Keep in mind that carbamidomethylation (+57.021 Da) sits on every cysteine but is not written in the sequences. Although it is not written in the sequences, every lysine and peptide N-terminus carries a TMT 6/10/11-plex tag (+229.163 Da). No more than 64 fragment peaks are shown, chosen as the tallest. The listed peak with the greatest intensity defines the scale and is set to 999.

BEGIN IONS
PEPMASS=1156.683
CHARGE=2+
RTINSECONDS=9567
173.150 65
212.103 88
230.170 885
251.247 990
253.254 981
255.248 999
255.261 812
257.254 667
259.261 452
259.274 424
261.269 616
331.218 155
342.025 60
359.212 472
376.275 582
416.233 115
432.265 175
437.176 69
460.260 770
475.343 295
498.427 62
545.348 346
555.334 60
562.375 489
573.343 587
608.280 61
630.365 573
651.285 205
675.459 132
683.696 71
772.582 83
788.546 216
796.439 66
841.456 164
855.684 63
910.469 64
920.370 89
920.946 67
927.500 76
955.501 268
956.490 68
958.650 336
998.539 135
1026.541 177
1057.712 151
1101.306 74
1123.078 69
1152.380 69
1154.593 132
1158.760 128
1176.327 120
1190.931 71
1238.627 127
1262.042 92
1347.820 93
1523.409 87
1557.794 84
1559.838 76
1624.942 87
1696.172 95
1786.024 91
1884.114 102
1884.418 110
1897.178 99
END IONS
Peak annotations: 376.28 -> y(1) +K; 475.34 -> y(2) +V; 562.38 -> y(3) +S; 675.46 -> y(4) +L; 788.55 -> y(5) +L; 958.65 -> y(7) +GL; 1057.71 -> y(8) +V; 1158.76 -> y(9) +T; 359.21 -> b(1) +E; 460.26 -> b(2) +T; 573.34 -> b(3) +L; 630.37 -> b(4) +G; 841.46 -> b(6) +PN; 955.50 -> b(7) +N; 1026.54 -> b(8) +A; 1154.59 -> b(9) +Q; 555.33 -> b(3)-H2O; 1238.63 -> b(10)-NH3; 331.22 -> a(1); 432.27 -> a(2); 545.35 -> a(3); 998.54 -> a(8); 230.17 -> whole tag
Likeliest peptide: ETLGPNNAQTVGLLLSVK
Conf.: 0.99
Alternative assignments: none found
Modified residues: only the fixed ones; Chemical formula: C97[13C]8H180N24[15N]2O31; Monoisotopic mass: 2311.3517 Da; Explained intensity: 46%; Bond coverage: 15 of 17; From protein: Obscurin-RhoGEF (MGAL_10B050380, A0A8B6D3Z8); Organism: Mytilus galloprovincialis

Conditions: Species of origin: Mytilus galloprovincialis. Conditions of this sample: material: oocytes; multiplexed conditions: seawater control, DMSO 1.5 M, ethylene glycol 1.5 M, each cryoprotectant with flash freezing or monitored slow freezing; fraction: 7. Enzymatic digestion was performed using trypsin. Run on LTQ Orbitrap Elite.